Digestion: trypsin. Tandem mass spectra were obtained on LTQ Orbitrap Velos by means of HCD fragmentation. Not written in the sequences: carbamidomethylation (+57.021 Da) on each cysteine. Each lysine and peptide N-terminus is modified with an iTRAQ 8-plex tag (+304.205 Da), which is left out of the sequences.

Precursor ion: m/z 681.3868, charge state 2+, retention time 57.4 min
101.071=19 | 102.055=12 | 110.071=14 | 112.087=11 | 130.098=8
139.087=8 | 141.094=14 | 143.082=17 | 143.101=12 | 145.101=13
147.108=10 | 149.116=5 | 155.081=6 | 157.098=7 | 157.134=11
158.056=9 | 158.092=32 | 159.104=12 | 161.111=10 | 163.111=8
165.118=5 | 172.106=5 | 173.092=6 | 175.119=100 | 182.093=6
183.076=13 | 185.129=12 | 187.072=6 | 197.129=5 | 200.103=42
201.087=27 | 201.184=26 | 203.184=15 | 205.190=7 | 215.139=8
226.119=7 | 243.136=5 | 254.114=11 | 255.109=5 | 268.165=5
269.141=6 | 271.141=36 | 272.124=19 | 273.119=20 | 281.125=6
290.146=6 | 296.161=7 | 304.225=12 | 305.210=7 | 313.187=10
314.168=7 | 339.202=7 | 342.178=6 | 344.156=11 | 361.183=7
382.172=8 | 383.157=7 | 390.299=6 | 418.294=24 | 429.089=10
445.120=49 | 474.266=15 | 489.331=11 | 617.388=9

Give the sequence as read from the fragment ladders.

At charge 2+, a precursor m/z of 681.3868 gives a neutral mass of 1360.759 Da.

y series, reading in from the C-terminus, initial value water plus a proton (19.018):
y1 175.119: +156.101 = R
y2 290.146: +115.027 = D
y3 361.183: +71.037 = A
y4 474.266: +113.083 = L/I
Mass difference, last y ion to MH+: 887.50 = a gap, not read here

The b ions, taken from the N-terminus, build up from a proton (1.007):
b1 418.294: +417.287 = L/I with the terminal +304.21
b2 489.331: +71.037 = A
b3 617.388: +128.057 = Q

Given the precursor mass, the b ion at 617.388 and the y ion at 474.266 break bonds that are 271.12 apart: possibly D + R

Result: LAQ(271.12 Da)LADR, incomplete where a mass is shown. Any L could be I.

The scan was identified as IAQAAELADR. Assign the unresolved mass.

Gap 271.12 -> AAE (271.117)
Calculated mass 1360.762 Da; observed 1360.759 Da.

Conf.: very strong
Labelled peaks:
175.119 y(1)
271.141 int AQA
158.092 y(1)-NH3
418.294 b(1)
273.119 y(2)-NH3
272.124 int AAE
101.071 imm(Q)
474.266 y(4)
102.055 imm(E)
344.156 y(3)-NH3
112.087 imm(R-NH3)
489.331 b(2)
254.114 int AAE-H2O
617.388 b(3)
296.161 int AEL-H2O
314.168 int AEL
305.210 cleaved tag
361.183 y(3)
342.178 int AQAA
290.146 y(2)
390.299 a(1)